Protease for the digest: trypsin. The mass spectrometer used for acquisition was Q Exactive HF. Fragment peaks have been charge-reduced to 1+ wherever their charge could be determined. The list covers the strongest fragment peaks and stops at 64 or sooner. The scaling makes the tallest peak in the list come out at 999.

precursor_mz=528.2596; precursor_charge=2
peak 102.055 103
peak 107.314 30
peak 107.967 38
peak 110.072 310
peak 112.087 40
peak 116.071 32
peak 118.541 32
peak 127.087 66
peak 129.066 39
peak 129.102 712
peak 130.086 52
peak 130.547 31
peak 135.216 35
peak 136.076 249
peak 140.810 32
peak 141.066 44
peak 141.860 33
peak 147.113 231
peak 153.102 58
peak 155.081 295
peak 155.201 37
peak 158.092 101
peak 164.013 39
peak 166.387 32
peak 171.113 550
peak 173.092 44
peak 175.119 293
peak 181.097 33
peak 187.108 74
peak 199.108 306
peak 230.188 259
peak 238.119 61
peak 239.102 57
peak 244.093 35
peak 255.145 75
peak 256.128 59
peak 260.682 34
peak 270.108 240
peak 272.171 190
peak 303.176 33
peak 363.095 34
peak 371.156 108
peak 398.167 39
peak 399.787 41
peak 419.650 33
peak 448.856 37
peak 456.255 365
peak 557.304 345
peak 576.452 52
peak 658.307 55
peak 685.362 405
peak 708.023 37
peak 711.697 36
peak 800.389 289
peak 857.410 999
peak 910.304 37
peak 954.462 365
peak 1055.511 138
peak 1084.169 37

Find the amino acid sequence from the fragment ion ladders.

The precursor at m/z 528.2596 with charge 2+ has a neutral mass of 1054.505 Da.

y series, read from the C-terminus, beginning at water plus a proton (19.018):
y1 175.119: +156.101 = R
y2 272.171: +97.052 = P
y4 456.255: +184.084 = possibly P + S
y5 557.304: +101.049 = T
y6 685.362: +128.058 = Q
y7 800.389: +115.027 = a mass that would fit D
y8 857.410: +57.021 = G
y9 954.462: +97.052 = P
Mass difference, last y ion to MH+: 101.05 = T

The b ions, taken from the N-terminus, build up from a proton (1.007):
b2 199.108: +198.101 = possibly P + T
b3 256.128: +57.020 = G
b4 371.156: +115.028 = a mass that would fit D

Combined: TPG<gap 115.028>QT<gap 184.084>PR. These steps give only the mass of each gap.

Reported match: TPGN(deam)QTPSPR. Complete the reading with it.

N(deam) accounts for the 115.028 gap (calc. 115.027).
PS accounts for the 184.084 gap (calc. 184.085).
Total: 1054.504 Da calculated, 1054.505 Da from the precursor.

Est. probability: 0.99
Matched peaks: R-NH3 immonium 112.087, internal PG-CO 127.087, internal PG 155.081, y1-NH3 158.092, a2 171.113, y1 175.119, b2-H2O 181.097, b2 199.108, b3-H2O 238.119, internal N(deam)Q 244.093, y2-NH3 255.145, b3 256.128, internal PGN(deam) 270.108, y2 272.171, b4 371.156, internal PGN(deam)Q 398.167, y4 456.255, y5 557.304, y6 685.362, y7 800.389, y8 857.410, y9 954.462, p 1055.511